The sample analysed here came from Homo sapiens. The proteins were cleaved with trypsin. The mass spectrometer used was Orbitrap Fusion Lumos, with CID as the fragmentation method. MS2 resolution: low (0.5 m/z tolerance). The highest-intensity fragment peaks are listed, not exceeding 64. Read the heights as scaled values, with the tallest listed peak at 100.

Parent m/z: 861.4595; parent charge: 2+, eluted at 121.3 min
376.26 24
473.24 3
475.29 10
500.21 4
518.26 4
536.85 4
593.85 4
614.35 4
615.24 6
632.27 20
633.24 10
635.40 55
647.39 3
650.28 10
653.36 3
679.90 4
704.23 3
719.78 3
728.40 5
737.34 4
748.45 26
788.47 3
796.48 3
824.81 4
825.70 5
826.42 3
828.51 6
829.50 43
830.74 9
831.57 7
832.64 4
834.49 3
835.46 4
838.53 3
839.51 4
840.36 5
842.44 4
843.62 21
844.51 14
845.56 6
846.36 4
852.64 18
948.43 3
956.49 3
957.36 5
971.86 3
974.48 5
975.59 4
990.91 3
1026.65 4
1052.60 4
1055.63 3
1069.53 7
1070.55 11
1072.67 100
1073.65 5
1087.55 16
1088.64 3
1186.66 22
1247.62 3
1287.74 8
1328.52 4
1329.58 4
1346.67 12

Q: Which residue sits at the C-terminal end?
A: Lysine, symbol K.

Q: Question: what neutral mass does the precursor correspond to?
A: (m/z − 1.00728) × 2 = 1720.904 Da.

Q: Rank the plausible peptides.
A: {"TFDATNPLNLC[Carbamidomethyl]VK[TMT6plex]": 0.99}

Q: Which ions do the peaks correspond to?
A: y1+ (376.26), y2+ (475.29), y3+ (635.40), y4+ (748.45), y7+ (1072.67), y7++ (536.85), y8+ (1186.66), y8++ (593.85), y9+ (1287.74), y10++ (679.90), b6+ (650.28), b9+ (974.48), b10+ (1087.55), b11+ (1247.62), b12+ (1346.67), y7-NH3+ (1055.63), b5-H2O+ (518.26), b6-H2O+ (632.27), b8-H2O+ (842.44), b9-H2O+ (956.49), b9-NH3+ (957.36), b10-H2O+ (1069.53), b10-NH3+ (1070.55), b12-NH3+ (1329.58), p-H2O++ (852.64), y7+ M+1 (1073.65), b10+ M+1 (1088.64)

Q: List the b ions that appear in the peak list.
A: b6, b9, b10, b11 and b12.

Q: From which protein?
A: Serine/threonine-protein kinase Nek9 (NEK9, Q8TD19), residues 250 to 262.

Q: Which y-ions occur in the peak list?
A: y1, y2, y3, y4, y7, y8, y9 and y10.

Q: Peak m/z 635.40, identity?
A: The peak at m/z 635.40 is the ion y3+, which here means the last 3 residues (CVK), charge 1+.